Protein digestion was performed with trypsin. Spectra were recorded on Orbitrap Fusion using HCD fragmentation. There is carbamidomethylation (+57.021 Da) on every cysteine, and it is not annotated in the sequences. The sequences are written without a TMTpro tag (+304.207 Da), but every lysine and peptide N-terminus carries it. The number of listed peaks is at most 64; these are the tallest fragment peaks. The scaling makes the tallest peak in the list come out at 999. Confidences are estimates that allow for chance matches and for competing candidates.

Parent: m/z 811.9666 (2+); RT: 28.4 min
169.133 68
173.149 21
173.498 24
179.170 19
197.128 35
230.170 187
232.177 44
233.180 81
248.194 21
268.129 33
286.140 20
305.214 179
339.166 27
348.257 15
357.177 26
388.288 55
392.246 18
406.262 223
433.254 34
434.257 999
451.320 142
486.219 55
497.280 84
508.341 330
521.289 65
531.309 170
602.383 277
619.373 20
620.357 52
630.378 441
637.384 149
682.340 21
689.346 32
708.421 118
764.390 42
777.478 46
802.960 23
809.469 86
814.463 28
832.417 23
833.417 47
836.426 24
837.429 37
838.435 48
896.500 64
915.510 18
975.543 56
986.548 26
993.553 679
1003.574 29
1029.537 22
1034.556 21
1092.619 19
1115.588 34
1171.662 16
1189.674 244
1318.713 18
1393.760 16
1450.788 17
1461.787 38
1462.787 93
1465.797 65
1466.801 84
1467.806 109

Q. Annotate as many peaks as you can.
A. 434.257 is b1, 993.553 is y7, 630.378 is b3, 508.341 is y2, 602.383 is a3, 1189.674 is y9, 406.262 is a1, 305.214 is whole tag, 531.309 is b2, 637.384 is y3, 451.320 is y1, 708.421 is y4, 809.469 is y5, 497.280 is y7++, 169.133 is internal PV-CO, 896.500 is y6, 975.543 is y7-H2O, 486.219 is internal PSTAE, 620.357 is y3-NH3, 197.128 is internal PV, 1115.588 is b8, 268.129 is internal PST-H2O, 814.463 is b5, 357.177 is internal PSTA, 986.548 is b7, 802.960 is prec-H2O++, 286.140 is internal PST, 619.373 is y3-H2O, 1092.619 is y8, 915.510 is b6, 1171.662 is y9-H2O

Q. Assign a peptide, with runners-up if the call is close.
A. EPVPSTAEGK, near certain, 99%

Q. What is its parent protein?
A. Caveolae-associated protein 2 (Cavin2, Q66H98), residues 174 to 183.

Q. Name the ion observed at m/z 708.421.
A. m/z 708.421: y4, the last 4 residues (AEGK), charge 1+.